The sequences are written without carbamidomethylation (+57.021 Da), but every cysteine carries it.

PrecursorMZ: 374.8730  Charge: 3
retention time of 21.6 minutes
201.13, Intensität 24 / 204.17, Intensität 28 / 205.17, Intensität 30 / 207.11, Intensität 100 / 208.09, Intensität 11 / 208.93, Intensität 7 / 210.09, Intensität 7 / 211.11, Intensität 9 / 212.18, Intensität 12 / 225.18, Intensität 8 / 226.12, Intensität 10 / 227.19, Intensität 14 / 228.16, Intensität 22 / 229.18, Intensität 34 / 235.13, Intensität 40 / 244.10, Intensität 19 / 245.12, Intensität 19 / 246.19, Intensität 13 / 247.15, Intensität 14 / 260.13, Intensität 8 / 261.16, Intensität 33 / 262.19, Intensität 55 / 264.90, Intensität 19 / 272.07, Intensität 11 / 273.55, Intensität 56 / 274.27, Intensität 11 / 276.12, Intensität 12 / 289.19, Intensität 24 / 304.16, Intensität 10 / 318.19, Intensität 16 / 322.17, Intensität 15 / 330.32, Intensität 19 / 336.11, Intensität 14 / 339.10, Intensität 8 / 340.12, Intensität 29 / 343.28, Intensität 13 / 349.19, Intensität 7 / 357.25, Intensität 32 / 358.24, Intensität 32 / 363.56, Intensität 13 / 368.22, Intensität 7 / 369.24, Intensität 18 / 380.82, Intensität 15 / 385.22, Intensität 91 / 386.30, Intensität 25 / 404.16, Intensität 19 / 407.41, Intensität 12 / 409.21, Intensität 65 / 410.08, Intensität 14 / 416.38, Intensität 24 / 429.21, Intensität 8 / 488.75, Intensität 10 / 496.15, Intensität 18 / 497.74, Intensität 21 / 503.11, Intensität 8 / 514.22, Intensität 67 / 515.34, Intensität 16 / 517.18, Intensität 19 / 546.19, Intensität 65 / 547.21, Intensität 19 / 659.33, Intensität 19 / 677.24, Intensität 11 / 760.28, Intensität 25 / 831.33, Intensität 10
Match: KYATIHSFR (confidence 99%)
Modified residues: none
Molecular formula: C52H79N15O13
Precursor mass error: -0.9 ppm
Matched intensity: 27%
Cleavages seen: 7 of 8
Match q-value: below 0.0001
Protein: Sporulation-control protein spo0M (spo0M, P71088)
Ions assigned: {"273.55": "y_4^2", "289.19": "b_5^2", "304.16": "y_2-18", "322.17": "y_2", "330.32": "y_5^2", "380.82": "y_6^2", "409.21": "y_3", "410.08": "y_3 13C", "416.38": "y_7^2", "497.74": "y_8^2", "546.19": "y_4", "547.21": "y_4 13C", "659.33": "y_5", "760.28": "y_6", "831.33": "y_7"}

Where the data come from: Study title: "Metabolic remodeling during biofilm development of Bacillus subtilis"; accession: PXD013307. The biological source of the sample is Bacillus subtilis subsp. subtilis NCIB 3610 = ATCC 6051 = DSM 10. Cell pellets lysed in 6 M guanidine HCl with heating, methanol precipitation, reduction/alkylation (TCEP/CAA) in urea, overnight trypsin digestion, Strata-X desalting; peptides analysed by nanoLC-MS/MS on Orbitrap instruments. Experimental condition: strain: NCIB 3610; material: pellicle biofilm cells; time: 28 h. The digest was prepared with trypsin. Dissociation method: HCD. Expect fragment mass errors of up to 0.5 m/z.